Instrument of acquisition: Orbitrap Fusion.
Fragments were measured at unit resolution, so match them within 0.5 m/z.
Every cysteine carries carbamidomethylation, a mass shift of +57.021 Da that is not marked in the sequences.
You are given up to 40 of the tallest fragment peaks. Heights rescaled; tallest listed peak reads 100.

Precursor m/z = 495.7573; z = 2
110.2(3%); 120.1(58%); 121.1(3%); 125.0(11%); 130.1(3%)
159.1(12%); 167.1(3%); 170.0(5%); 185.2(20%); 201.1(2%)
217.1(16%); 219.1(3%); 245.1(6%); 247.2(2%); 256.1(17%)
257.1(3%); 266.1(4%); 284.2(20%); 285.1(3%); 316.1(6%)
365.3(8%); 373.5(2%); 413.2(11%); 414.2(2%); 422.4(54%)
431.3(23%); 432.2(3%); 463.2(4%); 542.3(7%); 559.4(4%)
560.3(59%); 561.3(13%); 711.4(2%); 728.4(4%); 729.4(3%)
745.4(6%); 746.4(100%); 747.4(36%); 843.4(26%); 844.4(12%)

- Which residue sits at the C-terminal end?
  Arginine, R.

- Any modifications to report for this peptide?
  Yes, as follows: a heavy SILAC label on R7.

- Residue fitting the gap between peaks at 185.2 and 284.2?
  The separation is 99.0, consistent with valine (V) at residue mass 99.1.

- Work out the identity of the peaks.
  m/z 185.2: y1 +R(+10.01)
m/z 284.2: y2 +V
m/z 560.3: y4 +EF
m/z 746.4: y5 +W
m/z 843.4: y6 +P
m/z 422.4: y6++
m/z 245.1: b2 +FP
m/z 167.1: y1-H2O
m/z 266.1: y2-H2O
m/z 728.4: y5-H2O
m/z 217.1: a2
m/z 413.2: b3-H2O or y3-H2O
m/z 431.3: b3 or y3
m/z 159.1: immonium W
m/z 561.3: y4 13C
m/z 747.4: y5 13C
m/z 844.4: y6 13C

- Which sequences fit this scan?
  FPWEFVR(+10.01), probability 0.99

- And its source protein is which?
  ATPase family gene 2 protein homolog B (AFG2B, Q9BVQ7), residues 486 to 492.

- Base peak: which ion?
  The annotation at m/z 746.4 is y5, which stands for the last 5 residues (WEFVR), charge 1+.